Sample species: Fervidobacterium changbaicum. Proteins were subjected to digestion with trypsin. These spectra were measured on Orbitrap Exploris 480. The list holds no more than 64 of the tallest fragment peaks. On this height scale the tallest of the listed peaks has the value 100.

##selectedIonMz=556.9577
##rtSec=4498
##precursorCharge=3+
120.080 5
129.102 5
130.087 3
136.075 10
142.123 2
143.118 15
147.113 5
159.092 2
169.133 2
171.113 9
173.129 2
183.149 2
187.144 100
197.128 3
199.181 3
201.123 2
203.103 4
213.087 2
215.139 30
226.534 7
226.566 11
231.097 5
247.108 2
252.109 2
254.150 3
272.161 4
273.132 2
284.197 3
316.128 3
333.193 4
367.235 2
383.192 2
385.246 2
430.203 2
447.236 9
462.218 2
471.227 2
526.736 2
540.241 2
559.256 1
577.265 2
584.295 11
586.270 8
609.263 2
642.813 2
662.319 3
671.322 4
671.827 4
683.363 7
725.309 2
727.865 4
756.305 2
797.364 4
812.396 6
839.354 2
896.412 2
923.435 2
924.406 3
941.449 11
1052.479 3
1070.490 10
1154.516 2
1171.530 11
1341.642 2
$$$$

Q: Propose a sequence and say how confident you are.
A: TLLGLTEEEVHNWK, near certain, 99%

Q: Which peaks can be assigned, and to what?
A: 129.102 y1-H2O, 130.087 y1-NH3, 143.118 LG-CO internal, 147.113 y1, 159.092 W immonium, 171.113 LG internal, 187.144 a2, 197.128 b2-H2O, 203.103 TE-CO internal, 213.087 TE-H2O internal, 215.139 b2, 231.097 TE internal, 252.109 HN internal, 254.150 GLT-H2O internal, 272.161 GLT internal, 284.197 LLG internal, 333.193 y2, 367.235 b4-H2O, 385.246 b4, 430.203 y3-NH3, 447.236 y3, 462.218 y7-H2O^2, 471.227 y7^2, 526.736 y8-H2O^2, 577.265 y9-H2O^2, 584.295 y4, 586.270 y9^2, 642.813 y10^2, 662.319 y11-H2O^2, 671.322 y11^2, 671.827 y11^2 iso1, 683.363 y5, 727.865 y12^2, 812.396 y6, 923.435 y7-H2O, 924.406 y7-NH3, 941.449 y7, 1052.479 y8-H2O, 1070.490 y8, 1154.516 y9-NH3, 1171.530 y9, 1341.642 y11